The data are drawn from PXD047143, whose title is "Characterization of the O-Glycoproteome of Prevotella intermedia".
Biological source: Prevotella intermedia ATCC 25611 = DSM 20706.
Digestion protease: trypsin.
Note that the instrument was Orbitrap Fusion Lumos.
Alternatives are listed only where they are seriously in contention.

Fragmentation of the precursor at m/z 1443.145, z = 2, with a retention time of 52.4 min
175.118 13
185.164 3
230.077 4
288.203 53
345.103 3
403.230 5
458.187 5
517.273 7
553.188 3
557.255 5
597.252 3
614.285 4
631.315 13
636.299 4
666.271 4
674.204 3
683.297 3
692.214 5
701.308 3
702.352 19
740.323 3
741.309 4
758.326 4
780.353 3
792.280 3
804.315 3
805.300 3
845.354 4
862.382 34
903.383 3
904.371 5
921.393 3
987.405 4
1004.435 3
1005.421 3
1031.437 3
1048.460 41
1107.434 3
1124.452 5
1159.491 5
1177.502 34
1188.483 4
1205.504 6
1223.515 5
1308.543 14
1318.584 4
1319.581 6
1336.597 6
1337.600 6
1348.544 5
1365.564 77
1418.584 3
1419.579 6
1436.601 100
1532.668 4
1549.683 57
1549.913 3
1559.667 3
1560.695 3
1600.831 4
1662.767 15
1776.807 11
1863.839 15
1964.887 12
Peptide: VLDNDGSGYTSNIIAGMEWC[+57.0215]ANNDIR
Assignment confidence: high, 99%
PTMs: carbamidomethylation on C20 | Theoretical neutral mass: 2884.2756 Da | Backbone bonds with an ion: 20 of 25 | Order not fixed by the main ion series: V1-D5, G6-S7
Peaks accounted for:
mz,ion
175.12,y1
185.16,a2
230.08,int DN
288.20,y2
345.10,int DND
403.23,y3
458.19,int LDND
517.27,y4
557.26,b5
597.25,b6-NH3
631.32,y5
683.30,b7-H2O
701.31,b7
702.35,y6
740.32,b8-H2O
741.31,b8-NH3
758.33,b8
845.35,y7-NH3
862.38,y7
903.38,b9-H2O
904.37,b9-NH3
921.39,b9
1004.44,b10-H2O
1005.42,b10-NH3
1031.44,y8-NH3
1048.46,y8
1159.49,y9-H2O
1177.50,y9
1205.50,b12-H2O
1223.52,b12
1308.54,y10
1318.58,b13-H2O
1319.58,b13-NH3
1336.60,b13
1337.60,b13 13C
1348.54,y11-NH3
1365.56,y11
1418.58,y12-H2O
1419.58,y12-NH3
1436.60,y12
1532.67,y13-NH3
1549.68,y13
1662.77,y14
1776.81,y15
1863.84,y16
1964.89,y17